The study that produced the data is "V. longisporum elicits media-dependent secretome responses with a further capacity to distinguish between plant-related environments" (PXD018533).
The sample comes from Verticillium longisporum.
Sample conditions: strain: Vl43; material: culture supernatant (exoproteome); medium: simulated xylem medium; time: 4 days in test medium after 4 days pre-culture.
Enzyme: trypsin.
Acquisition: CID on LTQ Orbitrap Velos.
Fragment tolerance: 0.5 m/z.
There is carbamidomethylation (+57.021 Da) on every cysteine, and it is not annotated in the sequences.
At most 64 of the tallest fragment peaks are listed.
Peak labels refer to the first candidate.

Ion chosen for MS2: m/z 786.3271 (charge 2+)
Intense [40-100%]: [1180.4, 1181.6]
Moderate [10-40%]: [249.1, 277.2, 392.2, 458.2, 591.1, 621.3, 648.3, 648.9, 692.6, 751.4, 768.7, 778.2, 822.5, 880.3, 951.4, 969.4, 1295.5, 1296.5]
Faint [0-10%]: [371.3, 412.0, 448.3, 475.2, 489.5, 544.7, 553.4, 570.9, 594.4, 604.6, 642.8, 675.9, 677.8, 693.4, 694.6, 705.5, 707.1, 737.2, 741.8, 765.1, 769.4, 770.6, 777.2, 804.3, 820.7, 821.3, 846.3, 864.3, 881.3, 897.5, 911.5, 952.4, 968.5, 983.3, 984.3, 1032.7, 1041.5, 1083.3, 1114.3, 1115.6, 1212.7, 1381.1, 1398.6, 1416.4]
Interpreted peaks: 458.2 -> y(4), 621.3 -> y(5), 821.3 -> y(7), 968.5 -> y(8), 1180.4 -> y(10), 591.1 -> y(10)²⁺, 1295.5 -> y(11), 648.3 -> y(11)²⁺, 277.2 -> b(2), 392.2 -> b(3), 751.4 -> b(6), 880.3 -> b(7), 951.4 -> b(8), 1398.6 -> b(12)-H2O, 249.1 -> a(2), 778.2 -> prec-NH3²⁺, 952.4 -> b(8) 13C, 1181.6 -> y(10) 13C, 1296.5 -> y(11) 13C
Shortlist:
  YLDPDFEAYCAAH (confidence 0.99)
Modifications: only the fixed ones
Theoretical neutral mass: 1570.6398 Da
Mass error: -0.1 ppm
Share of listed intensity explained: 63%
Bond coverage: 7 of 12
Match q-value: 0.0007
Precursor neutral mass: 1570.640 Da
Specificity: one end was not made by the enzyme